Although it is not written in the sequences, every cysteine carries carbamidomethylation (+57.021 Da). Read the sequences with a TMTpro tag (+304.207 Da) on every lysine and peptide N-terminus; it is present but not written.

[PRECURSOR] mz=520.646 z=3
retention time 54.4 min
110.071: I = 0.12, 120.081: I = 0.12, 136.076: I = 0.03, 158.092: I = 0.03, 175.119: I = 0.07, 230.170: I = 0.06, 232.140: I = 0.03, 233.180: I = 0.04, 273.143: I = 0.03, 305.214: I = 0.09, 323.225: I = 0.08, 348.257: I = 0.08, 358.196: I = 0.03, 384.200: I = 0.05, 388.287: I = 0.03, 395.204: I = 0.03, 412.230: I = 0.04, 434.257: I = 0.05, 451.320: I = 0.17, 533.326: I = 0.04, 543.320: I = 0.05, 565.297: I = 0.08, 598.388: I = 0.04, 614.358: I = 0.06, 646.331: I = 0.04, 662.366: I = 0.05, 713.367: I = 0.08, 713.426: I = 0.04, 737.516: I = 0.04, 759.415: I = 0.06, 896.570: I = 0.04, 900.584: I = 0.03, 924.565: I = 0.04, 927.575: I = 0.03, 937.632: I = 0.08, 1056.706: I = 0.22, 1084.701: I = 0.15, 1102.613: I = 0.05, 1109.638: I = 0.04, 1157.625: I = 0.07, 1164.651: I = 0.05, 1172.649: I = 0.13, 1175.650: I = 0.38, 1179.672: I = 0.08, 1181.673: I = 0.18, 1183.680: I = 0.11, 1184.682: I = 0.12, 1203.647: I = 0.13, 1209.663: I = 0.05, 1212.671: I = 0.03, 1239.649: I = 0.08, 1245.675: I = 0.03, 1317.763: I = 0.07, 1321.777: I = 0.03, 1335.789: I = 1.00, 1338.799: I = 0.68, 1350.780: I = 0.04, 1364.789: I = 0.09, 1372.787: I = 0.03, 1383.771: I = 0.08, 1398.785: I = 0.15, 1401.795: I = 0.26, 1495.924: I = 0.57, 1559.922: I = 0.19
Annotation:
imm(F): 120.081
y1-NH3+: 158.092
y1+: 175.119
y2+: 232.140
whole tag: 305.214
y4-CH4SO+: 412.230
y6-CH4SO+: 646.331
b1+: 737.516
y7-CH4SO+: 759.415
b3+: 937.632
a4+: 1056.706
b4+: 1084.701
precursor+: 1559.922
Proposed peptide: KLSFPM(+15.99)GR, probability 0.90
Modifications: oxidation on M6 | Molecular formula: C58[13C]14H120N14[15N]4O17S | Order not shown by the fragments: L2-S3, P5-M6

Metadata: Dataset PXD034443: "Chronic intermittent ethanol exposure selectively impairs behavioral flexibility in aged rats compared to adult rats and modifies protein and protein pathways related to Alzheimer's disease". Species of origin: Rattus norvegicus. Sample conditions: material: hippocampus; time: aged (70 weeks old at start); tmt mix: ethanol gavage and water gavage rats; fraction: 1. The protease used was trypsin. MS instrument: Q Exactive HF.